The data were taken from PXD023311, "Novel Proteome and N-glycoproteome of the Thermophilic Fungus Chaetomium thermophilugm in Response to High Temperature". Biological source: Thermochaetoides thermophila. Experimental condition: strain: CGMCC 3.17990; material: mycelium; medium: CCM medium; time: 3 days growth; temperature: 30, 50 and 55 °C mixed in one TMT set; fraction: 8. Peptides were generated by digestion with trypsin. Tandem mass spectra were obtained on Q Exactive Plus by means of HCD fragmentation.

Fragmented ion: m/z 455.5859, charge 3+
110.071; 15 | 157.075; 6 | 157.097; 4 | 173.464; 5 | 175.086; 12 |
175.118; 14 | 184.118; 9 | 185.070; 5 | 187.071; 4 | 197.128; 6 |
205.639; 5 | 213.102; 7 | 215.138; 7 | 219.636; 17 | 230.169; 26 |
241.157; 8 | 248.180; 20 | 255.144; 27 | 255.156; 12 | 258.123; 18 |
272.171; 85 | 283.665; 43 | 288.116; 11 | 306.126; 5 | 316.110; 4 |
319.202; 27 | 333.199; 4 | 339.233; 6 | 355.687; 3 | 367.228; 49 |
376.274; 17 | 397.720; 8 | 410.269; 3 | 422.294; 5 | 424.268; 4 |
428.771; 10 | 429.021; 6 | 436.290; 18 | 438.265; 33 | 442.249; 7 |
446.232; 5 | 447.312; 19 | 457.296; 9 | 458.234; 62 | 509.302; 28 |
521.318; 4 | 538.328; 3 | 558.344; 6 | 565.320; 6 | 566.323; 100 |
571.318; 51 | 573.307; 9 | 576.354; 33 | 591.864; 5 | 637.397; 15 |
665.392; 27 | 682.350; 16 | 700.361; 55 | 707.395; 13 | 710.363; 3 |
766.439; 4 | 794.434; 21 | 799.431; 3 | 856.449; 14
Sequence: [+229.1629]-HAAGVELGEPR
Confidence: 99%
Alternatives: nothing close
Molecular formula: C56[13C]4H98N17[15N]O18; Precursor error: -3.8 ppm; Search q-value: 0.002; Peptide ends: one end was not made by the enzyme; Residues the ladder does not order: G8-E9
Interpreted peaks: 566.323 = b4; 272.171 = y2; 458.234 = y4; 700.361 = y6; 571.318 = y5; 367.228 = b1; 283.665 = b4^2+; 438.265 = b2; 509.302 = b3; 665.392 = b5; 255.144 = y2-NH3; 230.169 = tag ion; 794.434 = b6; 219.636 = b2^2+; 682.350 = y6-H2O; 110.071 = H immonium; 637.397 = a5; 856.449 = y8; 175.118 = y1; 255.156 = b3^2+; 184.118 = b1^2+; 397.720 = b6^2+; 339.233 = a1; 187.071 = int(GE); 333.199 = b5^2+; 157.097 = int(GV); 766.439 = a6; 410.269 = a2; 799.431 = y7; 538.328 = a4